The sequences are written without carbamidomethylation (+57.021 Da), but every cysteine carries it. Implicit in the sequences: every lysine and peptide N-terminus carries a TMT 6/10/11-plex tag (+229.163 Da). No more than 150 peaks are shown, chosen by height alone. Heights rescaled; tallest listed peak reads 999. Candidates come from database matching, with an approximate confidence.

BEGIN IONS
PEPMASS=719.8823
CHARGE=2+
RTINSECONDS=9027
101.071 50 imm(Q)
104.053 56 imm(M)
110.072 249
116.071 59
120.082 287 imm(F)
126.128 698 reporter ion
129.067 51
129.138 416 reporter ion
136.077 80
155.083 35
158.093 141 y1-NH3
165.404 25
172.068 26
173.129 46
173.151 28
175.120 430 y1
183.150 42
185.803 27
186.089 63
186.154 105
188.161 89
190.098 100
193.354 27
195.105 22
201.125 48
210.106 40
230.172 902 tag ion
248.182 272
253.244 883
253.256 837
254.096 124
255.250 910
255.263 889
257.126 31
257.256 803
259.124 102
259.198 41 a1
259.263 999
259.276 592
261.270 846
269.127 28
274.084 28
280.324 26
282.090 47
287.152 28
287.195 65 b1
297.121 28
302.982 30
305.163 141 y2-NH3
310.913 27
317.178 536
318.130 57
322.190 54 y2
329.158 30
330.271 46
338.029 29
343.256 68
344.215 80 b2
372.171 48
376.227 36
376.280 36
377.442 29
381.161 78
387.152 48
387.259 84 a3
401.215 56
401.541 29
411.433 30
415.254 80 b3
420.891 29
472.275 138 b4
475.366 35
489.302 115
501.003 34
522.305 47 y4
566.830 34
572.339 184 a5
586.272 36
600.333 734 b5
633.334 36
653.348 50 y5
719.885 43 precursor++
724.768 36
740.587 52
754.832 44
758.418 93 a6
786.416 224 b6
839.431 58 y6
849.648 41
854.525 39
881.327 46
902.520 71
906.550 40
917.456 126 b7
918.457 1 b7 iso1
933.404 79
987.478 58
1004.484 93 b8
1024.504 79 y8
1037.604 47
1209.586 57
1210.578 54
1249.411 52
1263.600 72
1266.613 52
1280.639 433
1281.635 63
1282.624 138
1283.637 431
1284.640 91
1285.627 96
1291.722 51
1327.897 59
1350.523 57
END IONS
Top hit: GGAGQWMSLFR
Certainty: 0.99
Bond coverage: 10 of 10
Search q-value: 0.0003
Source protein: Inositol 1,4,5-trisphosphate receptor (MGAL_10B034685, A0A8B6FUU9)
Residues: 235-245
Observed mass: 1437.750 Da
Residues whose order the peaks leave open: none

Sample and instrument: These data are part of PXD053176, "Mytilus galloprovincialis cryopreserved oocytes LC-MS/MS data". Taxon: Mytilus galloprovincialis. Experimental condition: material: oocytes; multiplexed conditions: seawater control, DMSO 1.5 M, ethylene glycol 1.5 M, each cryoprotectant with flash freezing or monitored slow freezing; fraction: 8. Peptides were produced with trypsin as the protease. The data come from LTQ Orbitrap Elite.